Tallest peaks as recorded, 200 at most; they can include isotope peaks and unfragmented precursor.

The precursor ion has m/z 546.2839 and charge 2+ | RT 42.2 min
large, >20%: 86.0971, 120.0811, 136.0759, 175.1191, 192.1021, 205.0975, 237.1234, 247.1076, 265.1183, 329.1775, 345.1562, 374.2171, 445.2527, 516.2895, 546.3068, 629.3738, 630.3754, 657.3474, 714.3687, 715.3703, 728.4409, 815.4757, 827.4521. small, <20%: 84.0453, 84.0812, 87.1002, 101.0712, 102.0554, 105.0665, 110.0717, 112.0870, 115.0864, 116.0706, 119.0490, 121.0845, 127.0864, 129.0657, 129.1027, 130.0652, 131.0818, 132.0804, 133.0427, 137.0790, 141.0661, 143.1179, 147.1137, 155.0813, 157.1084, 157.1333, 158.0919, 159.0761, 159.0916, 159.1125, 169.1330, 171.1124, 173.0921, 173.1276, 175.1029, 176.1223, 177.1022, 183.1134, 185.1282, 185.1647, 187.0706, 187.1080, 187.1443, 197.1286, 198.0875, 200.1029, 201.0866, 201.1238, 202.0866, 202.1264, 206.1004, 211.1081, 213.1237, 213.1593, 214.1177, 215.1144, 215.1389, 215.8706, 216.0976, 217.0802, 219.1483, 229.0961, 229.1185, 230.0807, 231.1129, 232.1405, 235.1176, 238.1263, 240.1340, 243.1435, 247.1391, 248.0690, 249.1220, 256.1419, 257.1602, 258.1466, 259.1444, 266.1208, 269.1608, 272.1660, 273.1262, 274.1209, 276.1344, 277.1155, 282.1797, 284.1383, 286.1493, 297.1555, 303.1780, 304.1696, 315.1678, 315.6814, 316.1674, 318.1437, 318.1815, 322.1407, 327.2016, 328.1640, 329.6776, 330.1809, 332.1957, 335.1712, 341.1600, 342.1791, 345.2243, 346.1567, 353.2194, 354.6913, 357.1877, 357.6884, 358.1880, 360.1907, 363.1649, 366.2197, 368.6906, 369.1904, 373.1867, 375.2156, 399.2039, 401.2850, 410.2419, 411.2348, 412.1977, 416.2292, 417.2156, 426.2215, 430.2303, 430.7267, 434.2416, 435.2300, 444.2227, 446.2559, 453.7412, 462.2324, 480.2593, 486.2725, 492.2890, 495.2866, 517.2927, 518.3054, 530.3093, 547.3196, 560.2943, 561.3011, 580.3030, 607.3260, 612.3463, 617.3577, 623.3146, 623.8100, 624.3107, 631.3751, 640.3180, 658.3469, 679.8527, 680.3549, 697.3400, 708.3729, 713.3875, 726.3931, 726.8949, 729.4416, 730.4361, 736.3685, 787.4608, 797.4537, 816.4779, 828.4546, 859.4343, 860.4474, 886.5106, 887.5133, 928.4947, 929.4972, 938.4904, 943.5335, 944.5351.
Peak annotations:
175.1191	y1
303.1780	y2
374.2171	y3
560.2943	y4
657.3474	y5
329.1775	y5^2+
714.3687	y6
357.6884	y6^2+
827.4521	y7
928.4947	y8
265.1183	b2
157.1084	y1-H2O
158.0919	y1-NH3
286.1493	y2-NH3
357.1877	y3-NH3
640.3180	y5-NH3
697.3400	y6-NH3
247.1076	b2-H2O
360.1907	b3-H2O
417.2156	b4-H2O
237.1234	a2
127.0864	int(GP-CO)
143.1179	int(IG-CO)
155.0813	int(GP)
171.1124	int(IG)
187.1443	int(TI-CO)
197.1286	int(TI-H2O)
200.1029	int(AQ)
215.1389	int(TI)
284.1383	int(PW)
341.1600	int(GPW)
412.1977	int(GPWA)
84.0453	immonium Q-NH3
86.0971	immonium L/I
101.0712	immonium Q
112.0870	immonium R-NH3
136.0759	immonium Y
159.0916	immonium W
87.1002	immonium L/I iso1
137.0790	immonium Y iso1
176.1223	y1 iso1
238.1263	a2 iso1
266.1208	b2 iso1
329.6776	y5^2+ iso1
330.1809	y5^2+ iso2
358.1880	y6^2+ iso1
561.3011	y4 iso1
658.3469	y5 iso1
715.3703	y6 iso1
828.4546	y7 iso1
929.4972	y8 iso1
Best hit: YTIGPWAQR
Confidence in the match: 99%
Mods: none; Theoretical neutral mass: 1090.5560 Da; Precursor error: -2.5 ppm; Bond coverage: 8 of 8; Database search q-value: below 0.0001; Protein match: site-specific DNA-methyltransferase (adenine-specific) (FRAAL0249, Q0RU18); Species: Frankia alni
Likely co-fragmented peptide: FGASVLAAAAGR (2+), giving b2 205.0975, y2 232.1405, b3 276.1344, b4 363.1649, y5 445.2527, b5 462.2324, y6 516.2895, y7 629.3738, y8 728.4409, y9 815.4757, y10 886.5106, y11 943.5335

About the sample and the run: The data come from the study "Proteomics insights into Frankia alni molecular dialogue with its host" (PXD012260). The sample under study is from Frankia alni ACN14a. Conditions of this sample: strain: ACN14a. The enzyme used for digestion was trypsin. For these measurements the instrument was Q Exactive.